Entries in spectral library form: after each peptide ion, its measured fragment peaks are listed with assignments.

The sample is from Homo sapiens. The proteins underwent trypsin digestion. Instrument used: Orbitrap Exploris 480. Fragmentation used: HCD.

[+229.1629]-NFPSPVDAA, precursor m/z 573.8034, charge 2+
110.072	2	?
120.081	3	immonium F
139.087	2	?
141.067	2	?
142.050	1	?
159.076	20	int(DA-CO)
161.092	13	y2+
167.082	3	?
169.133	25	int(PV-CO)
169.150	2	?
173.149	1	?
176.160	1	?
183.510	1	?
187.071	17	int(DA)
197.128	11	int(PV)
201.794	1	?
230.170	9	intact tag
240.171	3	?
247.194	1	?
276.118	2	y3+
294.672	3	?
312.155	50	int(PVD)
315.183	2	?
316.218	3	a1+
320.671	1	?
324.191	2	?
329.181	8	?
338.188	4	?
343.207	1	?
344.213	30	b1+
363.710	14	?
376.277	1	?
377.708	7	?
383.193	3	int(PVDA)
399.187	2	int(SPVD)
409.172	1	?
427.244	2	?
463.286	25	a2+
472.243	2	y5+
484.757	4	?
490.281	4	?
491.281	78	b2+
544.340	2	?
545.319	2	?
566.803	1	?
588.335	12	b3+
630.350	2	?
645.361	4	?
647.370	30	a4+
656.351	4	?
657.355	58	b4-H2O+
658.349	5	?
674.366	5	?
675.365	100	b4+
710.416	2	?
744.409	1	?
843.490	10	a6+
871.490	5	b6+
986.518	11	b7+
Probability: 0.99

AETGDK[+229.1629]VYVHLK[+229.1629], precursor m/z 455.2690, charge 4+
110.071	100	immonium H
110.080	6	?
113.071	6	?
120.081	25	?
136.075	23	immonium Y
183.151	4	?
191.118	7	?
219.113	7	?
226.118	11	?
230.170	48	intact tag
235.145	15	int(VY-CO)
248.180	6	?
251.149	4	int(HL)
257.146	5	?
263.138	11	int(VY)
273.213	8	?
301.207	19	?
313.713	28	y3++
330.269	6	?
343.252	4	?
359.211	6	?
363.247	9	y4++
376.275	93	y1+
400.200	5	int(YVH)
402.256	11	?
403.237	6	?
407.216	5	b6-H2O++
430.249	27	?
433.301	16	?
444.777	8	y5++
452.263	6	?
465.758	15	b7++
478.285	6	?
489.359	85	y2+
489.447	6	?
492.776	5	?
494.317	5	y6++
501.292	6	?
506.279	21	?
513.292	7	?
531.296	11	?
533.294	10	?
537.289	5	?
544.328	4	?
547.291	9	b8++
562.341	7	?
570.317	4	?
574.312	4	?
582.825	7	?
588.316	16	b9-NH3++
605.344	5	?
626.415	24	y3+
631.358	5	int(TGDK[+229.1629])
637.325	7	?
674.348	5	?
691.379	7	?
703.343	35	?
704.357	8	?
720.375	11	?
725.482	9	y4+
802.451	4	?
831.441	7	b6+
888.553	5	y5+
1104.956	4	?
Probability: 0.99

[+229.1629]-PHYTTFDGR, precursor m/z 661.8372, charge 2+
110.071	7	immonium H
112.087	6	immonium R-NH3
115.086	3	?
116.070	3	?
120.081	7	immonium F
136.075	4	immonium Y
155.126	4	?
156.123	3	?
158.092	11	y1-NH3+
158.131	4	?
166.061	3	?
172.108	3	?
173.149	3	?
175.119	14	y1+
176.160	4	?
186.153	4	?
188.160	5	?
215.113	7	y2-NH3+
230.170	55	intact tag
232.140	100	y2+
235.120	10	?
248.180	4	?
314.176	2	?
330.142	4	y3-NH3+
347.168	3	y3+
355.694	3	b4-H2O++
364.700	3	b4++
376.275	4	?
397.213	4	?
406.219	3	b5-H2O++
436.287	15	a2+
464.281	26	b2+
470.218	3	?
494.234	3	y4+
574.270	3	?
590.317	3	?
595.281	4	y5+
599.348	11	a3+
627.346	14	b3+
639.829	5	?
652.839	3	precursor-H2O++
653.324	4	precursor-NH3++
696.331	11	y6+
728.391	7	b4+
811.426	4	b5-H2O+
829.438	6	b5+
859.394	15	y7+
901.443	2	?
934.409	3	?
936.424	3	?
937.423	3	?
976.504	3	b6+
996.456	11	y8+
1076.497	3	?
1091.536	20	b7+
1093.506	17	?
1105.524	3	?
1121.527	3	?
1147.530	6	?
1148.531	8	?
1150.523	5	?
1164.542	16	?
1165.546	30	?
1168.551	28	?
Probability: 0.99